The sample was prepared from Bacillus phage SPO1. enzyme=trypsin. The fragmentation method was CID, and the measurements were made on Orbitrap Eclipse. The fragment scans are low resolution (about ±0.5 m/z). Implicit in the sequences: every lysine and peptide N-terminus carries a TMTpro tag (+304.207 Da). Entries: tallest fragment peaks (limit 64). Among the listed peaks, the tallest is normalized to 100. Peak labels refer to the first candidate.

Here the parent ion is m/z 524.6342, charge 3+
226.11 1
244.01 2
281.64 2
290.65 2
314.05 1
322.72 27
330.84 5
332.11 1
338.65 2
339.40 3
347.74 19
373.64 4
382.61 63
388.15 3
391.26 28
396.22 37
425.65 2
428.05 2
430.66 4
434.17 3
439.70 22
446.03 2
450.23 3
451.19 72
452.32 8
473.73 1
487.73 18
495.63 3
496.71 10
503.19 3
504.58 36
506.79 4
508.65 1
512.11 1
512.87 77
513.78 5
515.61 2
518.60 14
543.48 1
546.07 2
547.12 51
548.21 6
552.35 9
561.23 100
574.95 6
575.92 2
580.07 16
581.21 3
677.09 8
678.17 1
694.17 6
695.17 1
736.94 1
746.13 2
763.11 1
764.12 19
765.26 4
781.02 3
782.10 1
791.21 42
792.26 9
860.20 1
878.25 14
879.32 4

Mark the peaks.
561.23 = b(7)++; 512.87 = y(6)++; 451.19 = y(1); 547.12 = b(2); 791.21 = b(4); 396.22 = b(4)++; 391.26 = y(4)++; 322.72 = b(3)++; 439.70 = b(5)++; 347.74 = y(3)++; 487.73 = b(6)-H2O++; 580.07 = y(2); 518.60 = p-H2O+++; 878.25 = b(5); 496.71 = b(6)++; 792.26 = b(4) iso1; 552.35 = b(7)-H2O++; 452.32 = y(1) iso1; 548.21 = b(2) iso1; 694.17 = y(3); 879.32 = b(5) iso1; 430.66 = b(5)-H2O++; 581.21 = y(2) iso1; 695.17 = y(3) iso1

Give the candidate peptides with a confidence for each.
1. EIPFSNEK (prob. 99%)